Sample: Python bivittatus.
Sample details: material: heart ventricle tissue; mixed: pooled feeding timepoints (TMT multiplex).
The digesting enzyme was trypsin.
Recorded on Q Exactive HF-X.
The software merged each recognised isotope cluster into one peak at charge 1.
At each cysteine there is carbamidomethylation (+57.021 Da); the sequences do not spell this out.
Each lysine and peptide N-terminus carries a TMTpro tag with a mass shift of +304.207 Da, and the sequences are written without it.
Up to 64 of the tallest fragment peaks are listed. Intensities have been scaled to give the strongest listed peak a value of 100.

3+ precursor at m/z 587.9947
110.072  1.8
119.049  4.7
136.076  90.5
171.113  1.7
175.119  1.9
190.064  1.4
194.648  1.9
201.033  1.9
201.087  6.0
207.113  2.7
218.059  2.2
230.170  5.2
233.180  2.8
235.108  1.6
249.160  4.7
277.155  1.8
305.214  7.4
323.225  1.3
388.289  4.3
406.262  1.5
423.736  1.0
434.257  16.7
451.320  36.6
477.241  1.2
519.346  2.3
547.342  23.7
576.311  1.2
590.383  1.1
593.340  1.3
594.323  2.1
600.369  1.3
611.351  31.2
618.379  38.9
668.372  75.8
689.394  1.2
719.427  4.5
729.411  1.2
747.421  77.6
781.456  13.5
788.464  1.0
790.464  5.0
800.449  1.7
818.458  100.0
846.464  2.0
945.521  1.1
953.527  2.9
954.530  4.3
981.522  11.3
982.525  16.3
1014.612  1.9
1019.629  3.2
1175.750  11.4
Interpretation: EIAEAYLGCK (prob. 0.99)
Chemical formula: C66[13C]14H130N14[15N]4O23S; Theoretical neutral mass: 1760.9628 Da; Precursor mass error: -0.3 ppm; Explained intensity: 89%; Bonds covered: 9 of 9
Fragment annotation:
b5	818.458
immonium Y	136.076
b4	747.421
y3	668.372
b3	618.379
y1	451.320
y2	611.351
b2	547.342
b1	434.257
y4	781.456
b6	981.522
whole tag	305.214
internal AE	201.087
a5	790.464
internal YL-CO	249.160
a4	719.427
a6	953.527
internal AY-CO	207.113
a2	519.346
internal GC	218.059
y2-NH3	594.323
internal YL	277.155
internal LG	171.113
b5-H2O	800.449
internal AY	235.108
a1	406.262
internal GC-CO	190.064
y2-H2O	593.340
b3-H2O	600.369
b4-H2O	729.411
a3	590.383